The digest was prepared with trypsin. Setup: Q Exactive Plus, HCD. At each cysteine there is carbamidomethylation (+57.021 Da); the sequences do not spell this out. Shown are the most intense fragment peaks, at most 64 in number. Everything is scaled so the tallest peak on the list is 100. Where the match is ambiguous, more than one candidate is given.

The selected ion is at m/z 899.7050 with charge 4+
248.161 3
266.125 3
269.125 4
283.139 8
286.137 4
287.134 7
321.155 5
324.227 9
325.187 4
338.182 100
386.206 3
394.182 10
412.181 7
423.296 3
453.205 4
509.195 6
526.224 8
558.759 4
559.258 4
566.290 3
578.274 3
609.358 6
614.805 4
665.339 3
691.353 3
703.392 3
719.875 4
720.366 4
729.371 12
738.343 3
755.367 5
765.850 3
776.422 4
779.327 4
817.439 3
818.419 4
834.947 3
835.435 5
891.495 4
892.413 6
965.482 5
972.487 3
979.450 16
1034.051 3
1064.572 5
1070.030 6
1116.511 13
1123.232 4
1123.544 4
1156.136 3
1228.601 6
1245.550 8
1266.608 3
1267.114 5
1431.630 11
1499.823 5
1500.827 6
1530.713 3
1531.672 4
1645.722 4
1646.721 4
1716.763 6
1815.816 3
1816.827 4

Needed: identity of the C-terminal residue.
The residue is arginine (R).

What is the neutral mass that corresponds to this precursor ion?
That works out to 3594.791 Da: (m/z − 1.00728) × 4.

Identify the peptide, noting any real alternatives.
KTPNAENPLVHGAQPLLVADVWEHSYYIDYR
Probability: 0.99

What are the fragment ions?
338.182 y2, 453.205 y3, 566.290 y4, 892.413 y6, 979.450 y7, 1116.511 y8, 558.759 y8 2+, 1245.550 y9, 1431.630 y10, 1530.713 y11, 765.850 y11 2+, 1645.722 y12, 1716.763 y13, 1815.816 y14, 1070.030 y17 2+, 1266.608 y21 2+, 755.367 b7, 1064.572 b10, 665.339 b13 2+, 729.371 b14 2+, 321.155 y2-NH3, 738.343 b7-NH3, 720.366 b14-H2O 2+, 266.125 HGA internal, 283.139 PNA internal, 286.137 VAD internal, 324.227 PLL internal, 325.187 NPL internal, 394.182 HGAQ internal, 412.181 PNAE internal, 423.296 PLLV internal, 526.224 PNAEN internal, 609.358 PLLVAD internal, 559.258 y8 2+ isotope, 1267.114 y21 2+ isotope, 1646.721 y12 isotope, 1816.827 y14 isotope

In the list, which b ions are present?
b7, b10, b13 and b14.

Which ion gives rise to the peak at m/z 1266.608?
m/z 1266.608 is identified as y21 2+, representing the last 21 residues (HGAQPLLVADVWEHSYYIDYR), charge 2+.